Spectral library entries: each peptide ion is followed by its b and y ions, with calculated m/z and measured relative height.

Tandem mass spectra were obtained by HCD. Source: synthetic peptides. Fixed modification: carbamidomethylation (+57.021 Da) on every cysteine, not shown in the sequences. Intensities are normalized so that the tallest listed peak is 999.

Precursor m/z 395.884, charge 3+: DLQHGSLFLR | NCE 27
175.119 202 y1+
218.139 101 y3++
229.118 101 b2+
274.681 13 y4++
288.203 468 y2+
415.238 329 y7++
435.271 999 y3+
479.267 76 y8++
494.236 25 b4+
535.809 76 y9++
548.355 215 y4+
551.257 51 b5+
635.388 114 y5+
638.289 228 b6+
692.409 632 y6+
751.373 51 b7+
829.468 51 y7+

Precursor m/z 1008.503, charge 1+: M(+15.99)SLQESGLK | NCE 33
147.113 130 y1+
235.075 330 b2+
260.197 60 y2+
317.218 260 y3+
348.159 320 b3+
404.250 999 y4+
476.217 150 b4+
533.293 450 y5+
605.260 130 b5+
661.352 250 y6+
749.313 50 b7+
774.436 300 y7+
861.468 260 y8+
862.398 50 b8+

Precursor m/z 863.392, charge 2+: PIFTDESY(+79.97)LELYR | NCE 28
175.119 110 y1+
211.144 809 b2+
338.182 60 y2+
358.213 290 b3+
451.266 100 y3+
459.260 80 b4+
574.287 100 b5+
703.330 80 b6+
758.324 290 y11++
936.423 210 y6+
1023.455 430 y7+
1152.497 110 y8+
1267.524 619 y9+
1368.572 659 y10+
1515.640 999 y11+

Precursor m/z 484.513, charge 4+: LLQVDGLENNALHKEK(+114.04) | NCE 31
227.175 190 b2+
261.156 160 y1+
328.180 60 y4++
355.234 270 b3+
356.525 10 y8+++
384.722 40 y5++
390.198 60 y2+
420.240 80 y6++
437.233 20 y10+++
454.302 70 b4+
456.241 20 y11+++
477.262 220 y7++
518.293 240 y3+
534.283 699 y8++
569.329 30 b5+
570.292 160 y14+++
598.805 999 y9++
626.351 270 b6+
655.352 509 y4+
683.857 250 y11++
739.435 50 b7+
741.371 190 y12++
768.436 160 y5+
790.905 70 y13++
839.473 80 y6+
953.516 50 y7+
1067.559 20 y8+